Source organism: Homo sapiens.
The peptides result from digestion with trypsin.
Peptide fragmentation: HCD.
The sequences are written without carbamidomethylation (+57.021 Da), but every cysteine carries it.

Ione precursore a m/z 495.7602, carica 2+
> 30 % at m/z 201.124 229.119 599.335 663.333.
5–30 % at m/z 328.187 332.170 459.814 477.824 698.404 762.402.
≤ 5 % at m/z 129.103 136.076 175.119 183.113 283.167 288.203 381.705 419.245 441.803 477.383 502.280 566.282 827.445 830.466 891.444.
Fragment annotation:
m/z 175.119: y1+
m/z 201.124: a2+
m/z 229.119: b2+
m/z 288.203: y2+
m/z 328.187: b3+
m/z 332.170: y5++
m/z 381.705: y6++
m/z 419.245: y3+
m/z 502.280: y4-CH4SO+
m/z 566.282: y4+
m/z 599.335: y5-CH4SO+
m/z 663.333: y5+
m/z 698.404: y6-CH4SO+
m/z 762.402: y6+
m/z 827.445: y7-CH4SO+
m/z 891.444: y7+
Proposed peptide: VEVPM[Oxidation]MLR [good, 90%]; else VEVPMM[Oxidation]LR [speculative, 5%]
Modifications: oxidation on M5
Chemical formula: C42H75N11O12S2
Theoretical neutral mass: 989.5038 Da
Mass error: +2.1 ppm
Bond coverage: 7 of 7
Protein match: Tyrosine-protein phosphatase non-receptor type 14 (PTPN14, Q15678)
Location: 1147-1154